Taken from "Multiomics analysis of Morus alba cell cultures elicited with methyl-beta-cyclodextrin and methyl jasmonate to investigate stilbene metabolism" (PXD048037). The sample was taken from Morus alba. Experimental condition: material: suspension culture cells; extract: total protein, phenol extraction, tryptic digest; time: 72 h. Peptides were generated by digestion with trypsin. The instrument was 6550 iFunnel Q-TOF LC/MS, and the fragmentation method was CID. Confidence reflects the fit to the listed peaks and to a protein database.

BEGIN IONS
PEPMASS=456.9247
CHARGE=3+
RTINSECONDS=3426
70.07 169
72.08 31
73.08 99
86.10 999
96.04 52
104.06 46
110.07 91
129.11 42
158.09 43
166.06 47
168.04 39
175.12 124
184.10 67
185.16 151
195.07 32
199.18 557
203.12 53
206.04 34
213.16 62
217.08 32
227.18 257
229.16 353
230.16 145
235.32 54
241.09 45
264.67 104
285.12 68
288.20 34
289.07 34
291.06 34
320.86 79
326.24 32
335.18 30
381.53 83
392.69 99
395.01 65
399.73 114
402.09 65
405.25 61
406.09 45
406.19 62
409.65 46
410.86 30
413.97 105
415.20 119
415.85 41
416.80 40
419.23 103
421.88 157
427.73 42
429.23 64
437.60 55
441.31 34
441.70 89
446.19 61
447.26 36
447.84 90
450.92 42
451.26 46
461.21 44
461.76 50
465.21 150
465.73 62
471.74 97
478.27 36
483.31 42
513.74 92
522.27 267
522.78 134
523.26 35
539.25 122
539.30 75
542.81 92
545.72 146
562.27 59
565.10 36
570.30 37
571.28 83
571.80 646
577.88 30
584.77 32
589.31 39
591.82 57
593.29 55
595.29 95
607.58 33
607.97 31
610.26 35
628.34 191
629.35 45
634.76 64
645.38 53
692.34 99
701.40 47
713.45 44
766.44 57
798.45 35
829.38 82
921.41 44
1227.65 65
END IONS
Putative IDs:
- LIVTIHPSFGER (99%)
Modifications: none
Precursor mass error: -2.8 ppm
Share of listed intensity explained: 43%
Bond coverage: 8 of 11
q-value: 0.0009
Neutral mass: 1367.752 Da
Order taken from the database: S8-E11
Peaks accounted for:
m/z 70.07: Imm-P
m/z 72.08: Imm-V
m/z 86.10: Imm-L/I
m/z 110.07: Imm-H
m/z 158.09: y(1)-NH3
m/z 175.12: y(1)
m/z 199.18: a(2)
m/z 227.18: b(2)
m/z 326.24: b(3)
m/z 406.19: y(7)-H2O 2+
m/z 415.20: y(7) 2+
m/z 419.23: y(11) 3+
m/z 450.92: prec-H2O 3+
m/z 451.26: prec-H2O 3+ 13C
m/z 471.74: y(8) 2+
m/z 522.27: y(9) 2+
m/z 571.80: y(10) 2+
m/z 595.29: y(5)
m/z 628.34: y(11) 2+
m/z 692.34: y(6)